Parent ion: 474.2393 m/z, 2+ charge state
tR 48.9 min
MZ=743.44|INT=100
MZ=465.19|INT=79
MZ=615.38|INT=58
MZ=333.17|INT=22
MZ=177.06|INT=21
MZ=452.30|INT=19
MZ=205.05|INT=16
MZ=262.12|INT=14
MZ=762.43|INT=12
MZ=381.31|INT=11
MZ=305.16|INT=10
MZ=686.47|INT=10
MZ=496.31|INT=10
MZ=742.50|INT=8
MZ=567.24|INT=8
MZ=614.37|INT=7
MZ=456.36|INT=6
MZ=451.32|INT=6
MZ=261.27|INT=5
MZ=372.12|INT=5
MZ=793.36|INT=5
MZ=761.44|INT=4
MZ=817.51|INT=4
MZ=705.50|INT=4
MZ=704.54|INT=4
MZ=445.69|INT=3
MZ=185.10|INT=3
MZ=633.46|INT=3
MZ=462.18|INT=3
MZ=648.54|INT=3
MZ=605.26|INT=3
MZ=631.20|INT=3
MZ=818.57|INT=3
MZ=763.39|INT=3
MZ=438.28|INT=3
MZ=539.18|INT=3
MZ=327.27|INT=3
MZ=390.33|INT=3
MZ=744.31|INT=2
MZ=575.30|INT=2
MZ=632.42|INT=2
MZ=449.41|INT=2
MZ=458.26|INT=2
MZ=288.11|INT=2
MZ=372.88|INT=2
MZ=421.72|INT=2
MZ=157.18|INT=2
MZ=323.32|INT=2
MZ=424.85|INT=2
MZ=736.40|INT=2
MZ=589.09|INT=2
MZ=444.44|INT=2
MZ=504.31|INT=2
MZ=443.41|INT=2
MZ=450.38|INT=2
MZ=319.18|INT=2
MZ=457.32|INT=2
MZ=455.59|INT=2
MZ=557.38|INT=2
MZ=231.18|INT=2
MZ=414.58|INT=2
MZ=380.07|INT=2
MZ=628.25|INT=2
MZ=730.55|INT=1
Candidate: GFGAYAPEK(+8), 99%
Mods: a heavy SILAC label on K9 | Error: +0.1 ppm | Intensity explained: 72% | Cleavages seen: 6 of 8 | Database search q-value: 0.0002 | Source protein: Beta-ketoacyl-[acyl-carrier-protein] synthase III (fabH, A6QFJ3) | Location: 7-15 | Organism: Staphylococcus aureus | Measured neutral mass: 946.464 Da | Order not fixed by the main ion series: G1-F2, P7-E8
Interpreted peaks:
177.06,a2
205.05,b2
262.12,b3
305.16,a4
333.17,b4
381.31,y3
452.30,y4
465.19,precursor-H2O++
496.31,b5
567.24,b6
615.38,y5
686.47,y6
743.44,y7
744.31,y7 iso1
793.36,b8

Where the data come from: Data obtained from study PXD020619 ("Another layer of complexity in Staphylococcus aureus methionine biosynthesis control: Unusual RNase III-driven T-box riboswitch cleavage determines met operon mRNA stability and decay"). Organism: Staphylococcus aureus subsp. aureus str. Newman. Proteolysis was carried out with trypsin. Peptides were fragmented with CID. Low-resolution MS/MS; allow 0.5 m/z on fragment masses.